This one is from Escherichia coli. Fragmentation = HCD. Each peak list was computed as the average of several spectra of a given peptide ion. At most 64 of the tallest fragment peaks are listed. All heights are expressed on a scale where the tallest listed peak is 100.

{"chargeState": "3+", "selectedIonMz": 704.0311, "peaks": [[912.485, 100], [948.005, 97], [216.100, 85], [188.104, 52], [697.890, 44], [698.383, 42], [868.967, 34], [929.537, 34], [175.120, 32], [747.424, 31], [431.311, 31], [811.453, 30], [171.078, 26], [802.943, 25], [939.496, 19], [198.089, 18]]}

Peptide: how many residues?
18 residues in total.

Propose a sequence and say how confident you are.
NTASDQVTQHVHFVDKKR
Confidence in the match: 99%

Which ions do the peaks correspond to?
175.120  y1
188.104  a2
198.089  b2-H2O
216.100  b2
431.311  y3
697.890  y11^2
698.383  y11^2 iso1
747.424  y12^2
802.943  y13-NH3^2
811.453  y13^2
868.967  y14^2
912.485  y15^2
929.537  y7
939.496  y16-NH3^2
948.005  y16^2